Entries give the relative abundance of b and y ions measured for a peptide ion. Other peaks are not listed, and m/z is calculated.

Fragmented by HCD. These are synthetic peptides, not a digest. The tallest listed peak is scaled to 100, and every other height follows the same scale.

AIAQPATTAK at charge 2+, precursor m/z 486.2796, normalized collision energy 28
185.128 / 37 "b2"
218.150 / 1 "y2"
256.166 / 9 "b3"
294.671 / 6 "y6(2+)"
319.198 / 3 "y3"
358.701 / 1 "y7(2+)"
384.224 / 4 "b4"
394.219 / 2 "y8(2+)"
420.245 / 4 "y4"
450.761 / 1 "y9(2+)"
491.282 / 3 "y5"
588.335 / 100 "y6"
716.394 / 8 "y7"
787.431 / 60 "y8"
900.515 / 1 "y9"

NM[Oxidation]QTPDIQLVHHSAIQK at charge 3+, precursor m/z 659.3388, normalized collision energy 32
147.113 / 26 "y1"
262.086 / 56 "b2"
275.171 / 17 "y2"
342.195 / 3 "y6(2+)"
388.255 / 6 "y3"
390.144 / 12 "b3"
410.725 / 9 "y7(2+)"
459.293 / 4 "y4"
491.192 / 11 "b4"
516.801 / 4 "y9(2+)"
546.325 / 12 "y5"
637.372 / 17 "y11(2+)"
683.383 / 23 "y6"
694.886 / 10 "y12(2+)"
743.412 / 100 "y13(2+)"
793.936 / 38 "y14(2+)"
820.442 / 30 "y7"
851.422 / 2 "b15(2+)"
857.965 / 12 "y15(2+)"
919.511 / 14 "y8"
1032.595 / 12 "y9"
1160.653 / 6 "y10"
1485.817 / 2 "y13"

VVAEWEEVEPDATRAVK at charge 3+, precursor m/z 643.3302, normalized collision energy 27
147.113 / 3 "y1"
199.144 / 30 "b2"
246.181 / 1 "y2"
270.181 / 8 "b3"
317.218 / 1 "y3"
323.206 / 1 "y6(2+)"
399.224 / 5 "b4"
429.246 / 8 "y8(2+)"
473.319 / 1 "y4"
493.767 / 2 "y9(2+)"
543.301 / 3 "y10(2+)"
574.367 / 1 "y5"
585.303 / 1 "b5"
607.822 / 7 "y11(2+)"
645.404 / 5 "y6"
672.344 / 14 "y12(2+)"
714.346 / 1 "b6"
760.431 / 2 "y7"
765.383 / 31 "y13(2+)"
829.905 / 17 "y14(2+)"
843.388 / 2 "b7"
857.484 / 28 "y8"
865.423 / 100 "y15(2+)"
914.957 / 11 "y16(2+)"
942.457 / 1 "b8"
986.527 / 11 "y9"
1071.499 / 1 "b9"
1085.595 / 7 "y10"
1214.638 / 5 "y11"
1343.680 / 2 "y12"
1529.759 / 1 "y13"

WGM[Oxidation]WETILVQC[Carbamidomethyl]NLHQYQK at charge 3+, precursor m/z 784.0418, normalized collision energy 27
147.113 / 16 "y1"
244.108 / 13 "b2"
275.171 / 7 "y2"
352.180 / 5 "y5(2+)"
391.143 / 45 "b3"
438.235 / 15 "y3"
545.759 / 5 "y8(2+)"
566.293 / 17 "y4"
577.223 / 5 "b4"
609.788 / 24 "y9(2+)"
659.322 / 43 "y10(2+)"
703.352 / 38 "y5"
715.864 / 71 "y11(2+)"
772.406 / 46 "y12(2+)"
822.930 / 100 "y13(2+)"
887.451 / 74 "y14(2+)"
920.397 / 8 "b7"
930.479 / 17 "y7"
980.491 / 76 "y15(2+)"
1033.481 / 8 "b8"
1054.009 / 30 "y16(2+)"
1082.519 / 75 "y17(2+)"
1090.510 / 38 "y8"
1218.568 / 51 "y9"
1317.637 / 26 "y10"
1430.721 / 17 "y11"

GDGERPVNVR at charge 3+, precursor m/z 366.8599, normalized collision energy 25
173.056 / 10 "b2"
175.119 / 11 "y1"
274.187 / 3 "y2"
292.679 / 2 "y5(2+)"
370.730 / 16 "y6(2+)"
388.230 / 9 "y3"
435.251 / 5 "y7(2+)"
463.762 / 100 "y8(2+)"
487.299 / 2 "y4"
515.221 / 1 "b5"
521.275 / 5 "y9(2+)"
584.352 / 7 "y5"

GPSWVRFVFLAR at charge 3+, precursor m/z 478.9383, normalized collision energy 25
155.081 / 13 "b2"
175.119 / 1 "y1"
242.114 / 4 "b3"
246.156 / 2 "y2"
253.658 / 1 "y4(2+)"
359.240 / 5 "y3"
415.719 / 1 "b7(2+)"
454.777 / 6 "y7(2+)"
504.311 / 27 "y8(2+)"
506.309 / 18 "y4"
597.351 / 31 "y9(2+)"
640.867 / 100 "y10(2+)"

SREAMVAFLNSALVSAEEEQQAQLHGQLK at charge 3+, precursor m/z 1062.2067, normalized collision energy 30
147.113 / 23 "y1"
244.140 / 6 "b2"
260.197 / 27 "y2"
373.183 / 9 "b3"
373.187 / 9 "b7(2+)"
388.255 / 12 "y3"
444.220 / 10 "b4"
445.277 / 100 "y4"
446.721 / 20 "b8(2+)"
503.263 / 29 "b9(2+)"
511.791 / 5 "y9(2+)"
560.284 / 21 "b10(2+)"
575.261 / 17 "b5"
575.820 / 12 "y10(2+)"
582.336 / 87 "y5"
603.800 / 51 "b11(2+)"
639.319 / 41 "b12(2+)"
640.341 / 20 "y11(2+)"
674.329 / 47 "b6"
695.420 / 52 "y6"
695.861 / 34 "b13(2+)"
704.863 / 16 "y12(2+)"
745.366 / 69 "b7"
769.384 / 13 "y13(2+)"
788.911 / 10 "b15(2+)"
804.902 / 8 "y14(2+)"
823.478 / 37 "y7"
848.418 / 38 "y15(2+)"
888.951 / 8 "b17(2+)"
892.435 / 62 "b8"
894.516 / 66 "y8"
897.953 / 8 "y16(2+)"
953.472 / 6 "b18(2+)"
954.495 / 7 "y17(2+)"
1005.519 / 57 "b9"
1022.574 / 42 "y9"
1033.529 / 10 "y19(2+)"
1119.562 / 20 "b10"
1146.052 / 8 "b21(2+)"
1150.633 / 27 "y10"
1206.594 / 12 "b11"
1277.631 / 59 "b12"
1279.675 / 50 "y11"
1370.672 / 7 "b25(2+)"
1371.200 / 27 "y25(2+)"
1390.715 / 52 "b13"
1408.718 / 27 "y12"
1489.783 / 42 "b14"
1519.754 / 10 "b28(2+)"
1537.760 / 34 "y13"
1576.815 / 12 "b15"
1608.798 / 18 "y14"
1647.852 / 11 "b16"
1695.830 / 42 "y15"
1794.898 / 14 "y16"

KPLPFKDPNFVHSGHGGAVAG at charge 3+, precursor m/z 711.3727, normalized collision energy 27
147.076 / 45 "y2"
226.155 / 25 "b2"
246.145 / 10 "y3"
339.239 / 52 "b3"
425.202 / 19 "y10(2+)"
548.270 / 9 "y12(2+)"
592.827 / 21 "b10(2+)"
642.361 / 51 "b11(2+)"
653.818 / 81 "y14(2+)"
712.337 / 24 "y9"
775.379 / 24 "y16(2+)"
826.482 / 55 "b7"
849.396 / 44 "y10"
851.447 / 40 "b15(2+)"
897.440 / 52 "y18(2+)"
908.468 / 14 "b17(2+)"
943.987 / 100 "b18(2+)"
948.465 / 11 "y11"
953.982 / 12 "y19(2+)"
993.521 / 71 "b19(2+)"
1002.508 / 27 "y20(2+)"